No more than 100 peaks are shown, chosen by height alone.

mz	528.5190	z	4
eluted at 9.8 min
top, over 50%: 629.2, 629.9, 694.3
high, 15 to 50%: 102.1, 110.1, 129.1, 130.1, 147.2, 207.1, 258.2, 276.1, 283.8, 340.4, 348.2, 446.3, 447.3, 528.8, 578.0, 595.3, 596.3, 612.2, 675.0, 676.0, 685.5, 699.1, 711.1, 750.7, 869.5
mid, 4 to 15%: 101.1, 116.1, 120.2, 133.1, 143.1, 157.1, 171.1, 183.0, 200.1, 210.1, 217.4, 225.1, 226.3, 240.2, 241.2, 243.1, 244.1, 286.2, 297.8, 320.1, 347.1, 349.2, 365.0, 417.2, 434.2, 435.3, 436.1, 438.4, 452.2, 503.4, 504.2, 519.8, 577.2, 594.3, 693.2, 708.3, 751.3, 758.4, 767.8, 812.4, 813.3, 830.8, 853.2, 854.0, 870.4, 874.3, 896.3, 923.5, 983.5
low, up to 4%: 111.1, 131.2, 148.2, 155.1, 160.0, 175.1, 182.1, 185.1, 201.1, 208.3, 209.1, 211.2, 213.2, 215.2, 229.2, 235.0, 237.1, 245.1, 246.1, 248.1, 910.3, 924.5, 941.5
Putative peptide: QVHSC(cam)LEGLREQLDGLEK
ID confidence: 90%
Mods: carbamidomethylation on C5; Chemical formula: C88H147N27O31S; Bond coverage: 7 of 17; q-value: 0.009; Neutral mass: 2110.047 Da; Residues whose order the peaks leave open: Q1-H3, E7-D14, G15-L16
Explained peaks:
101.1 a1
110.1 imm(H)
129.1 y1-H2O
147.2 y1
200.1 a2
210.1 b2-H2O
258.2 y2-H2O
276.1 y2
347.1 b3-H2O
348.2 b3-NH3
365.0 b3
434.2 b4-H2O
446.3 y4
452.2 b4
594.3 b5-H2O
595.3 b5-NH3
596.3 b5-NH3 isotope
612.2 b5
694.3 y12 2+
708.3 b6-NH3
750.7 y13 2+
830.8 y14 2+
874.3 y15 2+

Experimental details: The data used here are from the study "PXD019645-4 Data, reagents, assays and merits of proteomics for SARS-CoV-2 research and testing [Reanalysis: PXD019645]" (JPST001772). Proteolysis: trypsin. Spectrometer: Orbitrap Fusion Lumos. The fragment scans are low resolution (about ±0.5 m/z).